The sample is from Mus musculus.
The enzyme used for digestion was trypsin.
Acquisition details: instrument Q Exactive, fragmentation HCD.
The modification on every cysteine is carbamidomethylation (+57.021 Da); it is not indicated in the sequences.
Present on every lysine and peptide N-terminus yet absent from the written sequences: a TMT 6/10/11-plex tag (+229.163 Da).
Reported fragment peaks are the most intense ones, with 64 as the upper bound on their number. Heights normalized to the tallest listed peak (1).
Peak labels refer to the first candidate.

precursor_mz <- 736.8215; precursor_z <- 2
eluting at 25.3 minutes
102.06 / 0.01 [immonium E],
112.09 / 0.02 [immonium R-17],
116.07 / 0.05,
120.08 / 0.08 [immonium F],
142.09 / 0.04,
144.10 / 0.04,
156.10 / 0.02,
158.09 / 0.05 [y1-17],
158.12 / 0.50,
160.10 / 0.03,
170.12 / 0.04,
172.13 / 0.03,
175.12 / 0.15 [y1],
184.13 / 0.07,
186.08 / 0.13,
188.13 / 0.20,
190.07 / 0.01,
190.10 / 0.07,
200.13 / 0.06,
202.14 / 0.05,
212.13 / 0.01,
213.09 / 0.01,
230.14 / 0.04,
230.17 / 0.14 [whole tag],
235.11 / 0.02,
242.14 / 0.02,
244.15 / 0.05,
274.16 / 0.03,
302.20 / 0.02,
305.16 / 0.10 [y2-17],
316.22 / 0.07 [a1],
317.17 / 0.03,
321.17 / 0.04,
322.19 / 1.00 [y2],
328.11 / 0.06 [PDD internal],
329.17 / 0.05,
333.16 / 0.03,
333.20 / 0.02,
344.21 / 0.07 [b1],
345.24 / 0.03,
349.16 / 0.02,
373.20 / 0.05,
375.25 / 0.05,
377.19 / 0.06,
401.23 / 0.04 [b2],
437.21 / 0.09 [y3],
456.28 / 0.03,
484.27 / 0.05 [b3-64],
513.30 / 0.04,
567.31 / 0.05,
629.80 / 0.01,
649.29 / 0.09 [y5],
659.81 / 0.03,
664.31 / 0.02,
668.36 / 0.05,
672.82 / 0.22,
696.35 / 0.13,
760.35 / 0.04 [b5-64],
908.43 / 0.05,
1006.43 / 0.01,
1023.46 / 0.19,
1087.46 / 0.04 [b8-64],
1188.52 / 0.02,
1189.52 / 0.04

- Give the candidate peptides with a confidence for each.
  NGM[+15.9949]M[+15.9949]EPDDFR
Confidence: confident, 99%

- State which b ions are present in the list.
  b1 and b2.

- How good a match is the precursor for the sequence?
  Calculated m/z: 736.8210; error: +0.7 ppm.